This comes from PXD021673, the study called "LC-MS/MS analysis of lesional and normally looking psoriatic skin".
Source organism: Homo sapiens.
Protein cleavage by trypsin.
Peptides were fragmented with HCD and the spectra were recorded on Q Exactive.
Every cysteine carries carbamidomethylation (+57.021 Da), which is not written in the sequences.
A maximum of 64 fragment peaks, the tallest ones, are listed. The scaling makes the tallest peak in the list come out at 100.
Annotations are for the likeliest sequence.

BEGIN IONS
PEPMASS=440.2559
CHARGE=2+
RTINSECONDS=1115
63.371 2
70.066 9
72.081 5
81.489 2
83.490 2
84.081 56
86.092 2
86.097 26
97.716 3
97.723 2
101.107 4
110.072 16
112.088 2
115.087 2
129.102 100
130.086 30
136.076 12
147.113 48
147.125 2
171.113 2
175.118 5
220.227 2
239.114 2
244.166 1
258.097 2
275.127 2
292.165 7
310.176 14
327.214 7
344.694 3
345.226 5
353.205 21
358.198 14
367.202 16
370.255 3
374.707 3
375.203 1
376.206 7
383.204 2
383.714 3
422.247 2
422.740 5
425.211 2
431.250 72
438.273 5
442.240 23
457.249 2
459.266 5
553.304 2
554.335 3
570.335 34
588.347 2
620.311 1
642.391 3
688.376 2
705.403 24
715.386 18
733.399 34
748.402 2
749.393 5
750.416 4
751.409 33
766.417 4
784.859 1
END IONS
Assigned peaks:
immonium K-NH3	84.081
immonium L/I	86.097
immonium K	101.107
immonium R-NH3	112.088
y1-H2O	129.102
y1-NH3	130.086
immonium Y	136.076
y1	147.113
b2	171.113
y2-H2O	292.165
y2	310.176
b3	327.214
b6-H2O(2+)	358.198
b6(2+)	367.202
y6-H2O(2+)	374.707
y6-NH3(2+)	375.203
y6(2+)	383.714
b4-NH3	425.211
prec-H2O(2+)	431.250
y3	438.273
b4	442.240
GRDK internal	457.249
b5	570.335
a6	705.403
b6-H2O	715.386
b6	733.399
y6-H2O	748.402
y6-NH3	749.393
y6	766.417
Interpretation: LGRDKYK, almost certain
PTMs: none
Molecular formula: C39H66N12O11
Precursor error: -0.2 ppm
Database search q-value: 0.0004